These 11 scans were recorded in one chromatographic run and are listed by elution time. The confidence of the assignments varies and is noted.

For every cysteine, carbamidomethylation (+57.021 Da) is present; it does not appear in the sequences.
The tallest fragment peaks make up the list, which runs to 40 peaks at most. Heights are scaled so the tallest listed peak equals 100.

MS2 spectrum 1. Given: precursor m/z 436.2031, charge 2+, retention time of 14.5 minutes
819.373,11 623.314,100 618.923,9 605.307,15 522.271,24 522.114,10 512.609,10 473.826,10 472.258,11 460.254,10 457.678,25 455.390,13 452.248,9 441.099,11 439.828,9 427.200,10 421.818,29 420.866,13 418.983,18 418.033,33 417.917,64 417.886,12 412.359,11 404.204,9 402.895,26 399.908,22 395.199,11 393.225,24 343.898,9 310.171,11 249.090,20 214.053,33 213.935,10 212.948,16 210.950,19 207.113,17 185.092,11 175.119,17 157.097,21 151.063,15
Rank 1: TM[Oxidation]TEAFR (0.98)
Elemental formula: C36H58N10O13S
Calculated mass: 870.3906 Da
Explained intensity: 30%
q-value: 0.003
Fragment ions:
175.119  y1+
393.225  y3+
522.271  y4+
623.314  y5+
249.090  b2+
605.307  y5-H2O+
185.092  b2-CH4SO+
404.204  prec-CH4SO++
427.200  prec-H2O++

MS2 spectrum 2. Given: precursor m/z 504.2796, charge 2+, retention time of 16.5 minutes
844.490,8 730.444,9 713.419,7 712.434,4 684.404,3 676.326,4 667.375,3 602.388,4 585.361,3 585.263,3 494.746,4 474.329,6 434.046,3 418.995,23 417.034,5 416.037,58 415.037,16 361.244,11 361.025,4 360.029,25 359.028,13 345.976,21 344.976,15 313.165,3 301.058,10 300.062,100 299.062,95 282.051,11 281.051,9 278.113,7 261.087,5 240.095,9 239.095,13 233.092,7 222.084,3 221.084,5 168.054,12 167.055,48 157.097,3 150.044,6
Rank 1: YNQQIK[hydroxyisobutyryl]K (0.35)
Fragment ions:
361.244  y2+
474.329  y3+
602.388  y4+
730.444  y5+
844.490  y6+
278.113  b2+
585.361  y4-NH3+
713.419  y5-NH3+
261.087  b2-NH3+

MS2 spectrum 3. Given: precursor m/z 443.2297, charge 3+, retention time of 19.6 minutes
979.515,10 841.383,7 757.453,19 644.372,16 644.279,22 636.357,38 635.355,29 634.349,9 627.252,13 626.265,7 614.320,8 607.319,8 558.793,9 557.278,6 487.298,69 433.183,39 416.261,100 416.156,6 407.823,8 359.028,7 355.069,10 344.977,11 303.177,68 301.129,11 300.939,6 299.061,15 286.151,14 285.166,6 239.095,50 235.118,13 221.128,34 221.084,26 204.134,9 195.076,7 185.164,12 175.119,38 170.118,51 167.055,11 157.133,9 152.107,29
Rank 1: NPHYDK[hydroxyisobutyryl]AIQR (0.90)
Elemental formula: C58H90N18O18
Calculated mass: 1326.6680 Da
Explained intensity: 41%
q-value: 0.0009
Fragment ions:
175.119  y1+
303.177  y2+
416.261  y3+
487.298  y4+
979.515  y7+
558.793  y8++
607.319  y9++
627.252  b5+
841.383  b6+
285.166  y2-H2O+
286.151  y2-NH3+
195.076  b2-NH3+
416.156  internal HYD

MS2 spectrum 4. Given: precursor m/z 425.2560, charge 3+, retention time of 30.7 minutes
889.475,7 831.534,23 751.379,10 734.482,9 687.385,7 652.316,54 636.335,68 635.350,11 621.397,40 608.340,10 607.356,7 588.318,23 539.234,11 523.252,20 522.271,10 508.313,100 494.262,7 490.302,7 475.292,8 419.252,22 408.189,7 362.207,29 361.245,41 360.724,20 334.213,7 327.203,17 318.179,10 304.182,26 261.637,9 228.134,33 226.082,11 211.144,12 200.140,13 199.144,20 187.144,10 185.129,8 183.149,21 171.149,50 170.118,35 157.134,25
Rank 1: QDAKPLIFK[hydroxyisobutyryl]K (0.85)
Elemental formula: C60H100N14O16
Calculated mass: 1272.7442 Da
Explained intensity: 55%
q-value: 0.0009
Fragment ions:
361.245  y2+
508.313  y3+
621.397  y4+
734.482  y5+
831.534  y6+
490.302  y3-H2O+
226.082  b2-H2O+
522.271  b5-H2O+
523.252  b5-NH3+
261.637  b5-H2O++
635.350  b6-H2O+
636.335  b6-NH3+
318.179  b6-H2O++
419.252  prec-H2O+++
183.149  internal PL-CO
200.140  internal AK
211.144  internal PL
334.213  internal FK[hydroxyisobutyryl]-CO
362.207  internal FK[hydroxyisobutyryl]
475.292  internal IFK[hydroxyisobutyryl]

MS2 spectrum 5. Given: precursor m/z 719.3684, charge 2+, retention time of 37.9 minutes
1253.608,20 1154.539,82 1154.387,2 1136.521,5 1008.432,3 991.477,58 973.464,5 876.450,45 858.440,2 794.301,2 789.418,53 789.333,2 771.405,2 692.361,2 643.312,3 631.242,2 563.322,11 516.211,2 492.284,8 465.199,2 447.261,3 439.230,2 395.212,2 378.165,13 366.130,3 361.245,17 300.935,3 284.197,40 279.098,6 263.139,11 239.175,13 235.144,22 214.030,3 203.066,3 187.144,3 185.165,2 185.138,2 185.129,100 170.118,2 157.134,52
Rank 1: ALVYDSPEAMK[hydroxyisobutyryl]K (0.90)
Elemental formula: C64H104N14O21S
Calculated mass: 1436.7221 Da
Explained intensity: 93%
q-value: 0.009
Termini: one end was not made by the enzyme
Fragment ions:
361.245  y2+
492.284  y3+
563.322  y4+
692.361  y5+
789.418  y6+
395.212  y6++
876.450  y7+
991.477  y8+
1154.539  y9+
1253.608  y10+
185.129  b2+
284.197  b3+
447.261  b4+
771.405  y6-H2O+
858.440  y7-H2O+
973.464  y8-H2O+
1136.521  y9-H2O+
157.134  a2+
203.066  internal DS
235.144  internal VY-CO
263.139  internal VY
279.098  internal YD
366.130  internal YDS
378.165  internal VYD
465.199  internal VYDS
643.312  internal PEAMK[hydroxyisobutyryl]

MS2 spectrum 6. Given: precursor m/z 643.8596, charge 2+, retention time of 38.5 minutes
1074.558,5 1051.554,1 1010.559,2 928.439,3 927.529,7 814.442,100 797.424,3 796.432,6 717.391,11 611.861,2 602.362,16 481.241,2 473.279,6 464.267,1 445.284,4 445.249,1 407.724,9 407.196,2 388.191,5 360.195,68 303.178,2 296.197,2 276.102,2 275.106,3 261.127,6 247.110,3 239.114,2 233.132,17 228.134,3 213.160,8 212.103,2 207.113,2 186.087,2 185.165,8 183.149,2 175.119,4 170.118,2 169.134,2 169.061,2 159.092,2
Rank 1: LVM[Oxidation]IPDGGVK[hydroxyisobutyryl]R (0.85)
Elemental formula: C56H99N15O17S
Calculated mass: 1285.7064 Da
Explained intensity: 86%
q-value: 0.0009
Fragment ions:
175.119  y1+
602.362  y5+
717.391  y6+
814.442  y7+
407.724  y7++
927.529  y8+
464.267  y8++
1074.558  y9+
213.160  b2+
360.195  b3+
473.279  b4+
796.432  y7-H2O+
1010.559  y9-CH4SO+
296.197  b3-CH4SO+
185.165  a2+
445.284  a4+
611.861  prec-CH4SO++
233.132  internal M[Oxidation]I-CO
247.110  internal VM[Oxidation]
261.127  internal M[Oxidation]I

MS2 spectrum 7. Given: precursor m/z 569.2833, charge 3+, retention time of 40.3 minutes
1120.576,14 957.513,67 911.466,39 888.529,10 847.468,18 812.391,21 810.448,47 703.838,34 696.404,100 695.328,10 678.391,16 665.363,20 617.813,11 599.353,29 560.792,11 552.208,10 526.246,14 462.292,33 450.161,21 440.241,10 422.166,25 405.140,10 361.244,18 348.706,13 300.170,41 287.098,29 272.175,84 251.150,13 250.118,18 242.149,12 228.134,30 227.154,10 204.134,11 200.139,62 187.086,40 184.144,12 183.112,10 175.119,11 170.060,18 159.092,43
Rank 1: LWGDNYFNPHTK[hydroxyisobutyryl]K (0.90)
Elemental formula: C80H112N20O22
Calculated mass: 1704.8260 Da
Explained intensity: 59%
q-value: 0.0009
Fragment ions:
361.244  y2+
462.292  y3+
599.353  y4+
696.404  y5+
348.706  y5++
810.448  y6+
957.513  y7+
1120.576  y8+
560.792  y8++
617.813  y9++
703.838  y11++
300.170  b2+
678.391  y5-H2O+
695.328  y11-NH3++
272.175  a2+
287.098  internal GDN
450.161  internal GDNY
159.092  W immonium

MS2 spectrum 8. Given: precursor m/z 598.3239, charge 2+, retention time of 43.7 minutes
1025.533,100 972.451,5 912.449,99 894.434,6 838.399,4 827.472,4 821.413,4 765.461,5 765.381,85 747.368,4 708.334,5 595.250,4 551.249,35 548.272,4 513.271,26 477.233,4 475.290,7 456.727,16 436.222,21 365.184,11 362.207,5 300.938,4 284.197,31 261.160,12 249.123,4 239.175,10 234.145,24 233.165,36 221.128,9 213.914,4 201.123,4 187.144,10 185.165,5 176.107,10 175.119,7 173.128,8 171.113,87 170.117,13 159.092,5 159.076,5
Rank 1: AVLFK[hydroxyisobutyryl]DAMSK (0.90)
Elemental formula: C54H90N12O16S
Calculated mass: 1194.6318 Da
Explained intensity: 83%
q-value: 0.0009
Fragment ions:
234.145  y2+
365.184  y3+
436.222  y4+
551.249  y5+
765.381  y6+
912.449  y7+
456.727  y7++
1025.533  y8+
513.271  y8++
171.113  b2+
284.197  b3+
747.368  y6-H2O+
894.434  y7-H2O+
233.165  internal LF-CO
261.160  internal LF
362.207  internal FK[hydroxyisobutyryl]
475.290  internal LFK[hydroxyisobutyryl]
477.233  internal FK[hydroxyisobutyryl]D
548.272  internal FK[hydroxyisobutyryl]DA

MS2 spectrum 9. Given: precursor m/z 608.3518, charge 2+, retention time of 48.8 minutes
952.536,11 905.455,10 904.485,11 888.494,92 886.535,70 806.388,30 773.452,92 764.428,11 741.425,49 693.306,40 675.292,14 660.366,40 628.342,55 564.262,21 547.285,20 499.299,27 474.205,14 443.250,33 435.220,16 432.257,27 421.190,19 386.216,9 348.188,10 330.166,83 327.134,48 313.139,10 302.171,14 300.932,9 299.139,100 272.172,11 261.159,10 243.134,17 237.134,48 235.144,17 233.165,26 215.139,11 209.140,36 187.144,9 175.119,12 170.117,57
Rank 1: DK[hydroxyisobutyryl]IILDGVTR (0.85)
Elemental formula: C53H94N14O18
Calculated mass: 1214.6871 Da
Explained intensity: 32%
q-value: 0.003
Fragment ions:
175.119  y1+
432.257  y4+
547.285  y5+
660.366  y6+
773.452  y7+
886.535  y8+
330.166  b2+
443.250  b3+
313.139  b2-NH3+
302.171  a2+

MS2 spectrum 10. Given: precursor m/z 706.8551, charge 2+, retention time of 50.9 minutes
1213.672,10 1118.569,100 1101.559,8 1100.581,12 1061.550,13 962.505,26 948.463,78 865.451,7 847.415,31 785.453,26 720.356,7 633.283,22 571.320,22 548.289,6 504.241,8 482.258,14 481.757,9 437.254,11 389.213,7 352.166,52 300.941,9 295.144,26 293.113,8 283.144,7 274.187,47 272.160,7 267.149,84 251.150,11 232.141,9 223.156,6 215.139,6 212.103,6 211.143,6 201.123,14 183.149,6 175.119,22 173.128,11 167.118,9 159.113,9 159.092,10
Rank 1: FFGLTK[hydroxyisobutyryl]EDDVR (0.90)
Elemental formula: C64H97N15O21
Calculated mass: 1411.6983 Da
Explained intensity: 65%
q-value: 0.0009
Fragment ions:
175.119  y1+
274.187  y2+
389.213  y3+
504.241  y4+
633.283  y5+
847.415  y6+
948.463  y7+
1061.550  y8+
1118.569  y9+
295.144  b2+
352.166  b3+
548.289  b5-H2O+
267.149  a2+
215.139  internal LT
272.160  internal GLT

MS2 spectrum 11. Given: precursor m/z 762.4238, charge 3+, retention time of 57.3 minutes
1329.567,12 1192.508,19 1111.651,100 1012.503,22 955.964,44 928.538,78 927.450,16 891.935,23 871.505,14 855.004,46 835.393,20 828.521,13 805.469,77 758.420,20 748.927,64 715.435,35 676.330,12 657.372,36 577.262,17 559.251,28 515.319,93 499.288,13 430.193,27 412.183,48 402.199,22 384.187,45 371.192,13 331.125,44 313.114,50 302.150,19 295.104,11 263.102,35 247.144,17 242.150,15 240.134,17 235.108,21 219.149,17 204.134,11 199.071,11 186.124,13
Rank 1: ESNVFVIGAEKPWISLPK[hydroxyisobutyryl]GK (0.85)
Elemental formula: C107H169N25O30
Calculated mass: 2284.2467 Da
Explained intensity: 70%
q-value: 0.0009
Fragment ions:
204.134  y2+
515.319  y4+
715.435  y6+
828.521  y7+
1111.651  y9+
748.927  y13++
805.469  y14++
855.004  y15++
928.538  y16++
331.125  b3+
430.193  b4+
577.262  b5+
676.330  b6+
186.124  y2-H2O+
499.288  y8-NH3++
199.071  b2-H2O+
313.114  b3-H2O+
412.183  b4-H2O+
559.251  b5-H2O+
402.199  a4+
219.149  internal VF-CO
242.150  internal IGA
247.144  internal VF
371.192  internal IGAE

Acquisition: Mycelia grown in YEPD, lysed in urea buffer, TCA/acetone precipitated, trypsin digested, high-pH reverse-phase fractionated, anti-lactyllysine immunoaffinity enriched; nanoLC C18 reversed-phase, Q Exactive Orbitrap data-dependent MS/MS. Recorded for this sample: organism: Botrytis cinerea; strain: B05.10; material: mycelium; genotype: wild type; medium: YEPD; extract: anti-lactyllysine enriched tryptic peptides. Digest: trypsin. For these measurements the instrument was Q Exactive HF and fragmentation was done by HCD.